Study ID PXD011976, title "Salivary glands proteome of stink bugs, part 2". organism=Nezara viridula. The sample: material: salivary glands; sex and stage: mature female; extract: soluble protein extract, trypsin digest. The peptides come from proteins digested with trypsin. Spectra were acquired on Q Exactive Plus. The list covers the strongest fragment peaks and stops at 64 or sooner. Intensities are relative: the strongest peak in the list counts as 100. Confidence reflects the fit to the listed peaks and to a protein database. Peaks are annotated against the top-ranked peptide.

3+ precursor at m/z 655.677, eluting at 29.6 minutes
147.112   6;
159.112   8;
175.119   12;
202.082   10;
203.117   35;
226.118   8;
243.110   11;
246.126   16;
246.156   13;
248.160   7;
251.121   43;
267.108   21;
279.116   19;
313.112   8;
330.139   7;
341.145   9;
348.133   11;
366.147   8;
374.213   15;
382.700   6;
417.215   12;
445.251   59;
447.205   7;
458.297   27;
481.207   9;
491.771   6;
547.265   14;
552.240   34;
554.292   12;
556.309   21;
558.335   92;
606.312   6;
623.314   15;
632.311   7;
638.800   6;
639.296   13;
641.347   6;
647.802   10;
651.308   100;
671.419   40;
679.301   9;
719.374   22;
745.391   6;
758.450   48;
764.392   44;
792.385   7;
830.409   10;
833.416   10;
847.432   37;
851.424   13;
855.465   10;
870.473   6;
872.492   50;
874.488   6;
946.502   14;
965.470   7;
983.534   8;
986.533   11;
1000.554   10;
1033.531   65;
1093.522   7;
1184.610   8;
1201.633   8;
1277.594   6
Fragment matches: y1 175.119, int SN 202.082, int NQ 243.110, y2 246.156, b2 267.108, int SNQ 330.139, y3 374.213, b7 2+ 382.700, y4 445.251, b4 481.207, y9-H2O 2+ 491.771, b10 2+ 547.265, b5 552.240, y5 558.335, a6 623.314, b12-H2O 2+ 638.800, b12-NH3 2+ 639.296, b12 2+ 647.802, b6 651.308, y6 671.419, y7 758.450, b7 764.392, b8-H2O 833.416, b8 851.424, y8-NH3 855.465, y8 872.492, b9 965.470, y9 1000.554, b10 1093.522, y11-NH3 1184.610, y11 1201.633
Proposed sequence: HEVDAVLSNQNSIIAQAR 0.99
PTMs: none | Cleavages seen: 15 of 17 | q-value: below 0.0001 | Protein match: L-type lectin-like domain-containing protein (NEZAVI_LOCUS12442, A0A9P0MVE5) | Residues: 237-254 | Species: Nezara viridula | Neutral mass: 1964.009 Da